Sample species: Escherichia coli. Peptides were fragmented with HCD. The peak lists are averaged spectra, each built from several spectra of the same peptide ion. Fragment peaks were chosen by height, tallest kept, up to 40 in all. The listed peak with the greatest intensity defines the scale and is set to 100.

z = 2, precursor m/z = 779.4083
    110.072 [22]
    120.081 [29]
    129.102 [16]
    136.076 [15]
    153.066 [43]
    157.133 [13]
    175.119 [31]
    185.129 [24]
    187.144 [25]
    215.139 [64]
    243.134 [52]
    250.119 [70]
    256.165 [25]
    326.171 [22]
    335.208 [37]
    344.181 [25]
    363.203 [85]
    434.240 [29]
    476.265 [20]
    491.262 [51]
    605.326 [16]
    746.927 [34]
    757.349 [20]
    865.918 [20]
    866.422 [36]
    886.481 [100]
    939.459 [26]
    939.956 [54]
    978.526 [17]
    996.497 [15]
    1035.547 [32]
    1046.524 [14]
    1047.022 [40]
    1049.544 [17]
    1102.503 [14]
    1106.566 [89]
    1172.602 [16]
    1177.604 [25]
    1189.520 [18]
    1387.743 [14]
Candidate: [Acetyl]-AGPLAGYPVVDMGIR
Match confidence: 0.99
Modified residues: acetylation on the N-terminus
Organism: Escherichia coli
Peak identities: 136.076 [Imm-Y], 153.066 [b2-H2O], 157.133 [internal-LA-CO], 175.119 [y1], 185.129 [internal-LA], 250.119 [b3-H2O], 363.203 [b4-H2O], 434.240 [b5-H2O], 476.265 [y4], 491.262 [b6-H2O], 886.481 [y8], 1049.544 [y9], 1106.566 [y10], 1177.604 [y11], 1387.743 [y13]